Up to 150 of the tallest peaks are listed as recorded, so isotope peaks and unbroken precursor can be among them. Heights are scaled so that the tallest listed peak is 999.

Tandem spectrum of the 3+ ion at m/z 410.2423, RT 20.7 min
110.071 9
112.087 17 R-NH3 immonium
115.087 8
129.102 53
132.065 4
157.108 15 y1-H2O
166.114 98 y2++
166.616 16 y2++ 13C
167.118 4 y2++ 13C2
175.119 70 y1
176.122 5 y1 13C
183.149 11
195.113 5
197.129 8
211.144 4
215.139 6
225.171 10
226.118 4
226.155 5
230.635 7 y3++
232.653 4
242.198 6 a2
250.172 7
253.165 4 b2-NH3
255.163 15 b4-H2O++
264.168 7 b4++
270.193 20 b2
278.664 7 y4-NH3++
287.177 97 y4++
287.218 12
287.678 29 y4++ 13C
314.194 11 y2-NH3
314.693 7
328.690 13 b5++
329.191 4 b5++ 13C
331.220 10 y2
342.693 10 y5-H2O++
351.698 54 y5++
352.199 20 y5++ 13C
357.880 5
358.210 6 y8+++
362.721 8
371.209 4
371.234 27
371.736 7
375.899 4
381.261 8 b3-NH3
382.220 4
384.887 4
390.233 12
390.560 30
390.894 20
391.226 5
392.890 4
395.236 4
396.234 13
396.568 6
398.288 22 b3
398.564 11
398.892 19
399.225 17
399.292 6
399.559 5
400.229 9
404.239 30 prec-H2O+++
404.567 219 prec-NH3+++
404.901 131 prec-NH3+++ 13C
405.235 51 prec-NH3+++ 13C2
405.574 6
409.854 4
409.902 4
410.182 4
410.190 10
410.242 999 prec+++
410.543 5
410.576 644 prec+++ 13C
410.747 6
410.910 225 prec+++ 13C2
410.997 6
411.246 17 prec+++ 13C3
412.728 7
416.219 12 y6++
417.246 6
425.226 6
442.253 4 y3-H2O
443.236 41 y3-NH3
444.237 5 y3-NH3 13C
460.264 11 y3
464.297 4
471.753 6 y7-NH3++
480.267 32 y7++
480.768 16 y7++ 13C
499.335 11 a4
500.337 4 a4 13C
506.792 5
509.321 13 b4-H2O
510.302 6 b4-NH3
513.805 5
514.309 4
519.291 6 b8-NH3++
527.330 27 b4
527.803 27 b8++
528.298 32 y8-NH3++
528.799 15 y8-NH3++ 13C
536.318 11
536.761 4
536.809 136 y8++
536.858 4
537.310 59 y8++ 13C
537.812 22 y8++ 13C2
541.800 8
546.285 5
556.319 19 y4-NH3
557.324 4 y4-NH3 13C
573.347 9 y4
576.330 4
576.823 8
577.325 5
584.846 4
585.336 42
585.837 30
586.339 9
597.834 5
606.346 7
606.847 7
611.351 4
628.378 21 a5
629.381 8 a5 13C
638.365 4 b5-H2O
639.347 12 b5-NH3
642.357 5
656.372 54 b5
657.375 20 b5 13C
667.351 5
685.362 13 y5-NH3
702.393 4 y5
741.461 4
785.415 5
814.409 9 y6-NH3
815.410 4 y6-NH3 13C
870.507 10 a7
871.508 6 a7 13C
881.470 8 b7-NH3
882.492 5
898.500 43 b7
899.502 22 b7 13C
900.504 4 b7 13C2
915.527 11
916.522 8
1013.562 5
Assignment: RLKEEIERR (confident, 99%)
Modifications: none
Formula: C51H93N19O16
Calculated mass: 1227.7048 Da
Precursor error: +0.2 ppm
Intensity explained: 85%
Cleavages seen: 8 of 8
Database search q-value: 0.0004
Taxon: Homo sapiens

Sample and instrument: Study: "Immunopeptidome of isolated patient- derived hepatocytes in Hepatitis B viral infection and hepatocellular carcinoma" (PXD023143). The sample under study is from Homo sapiens. The experiment did not involve protease digestion of the sample. Tandem mass spectra were obtained on Orbitrap Fusion Lumos by means of HCD fragmentation.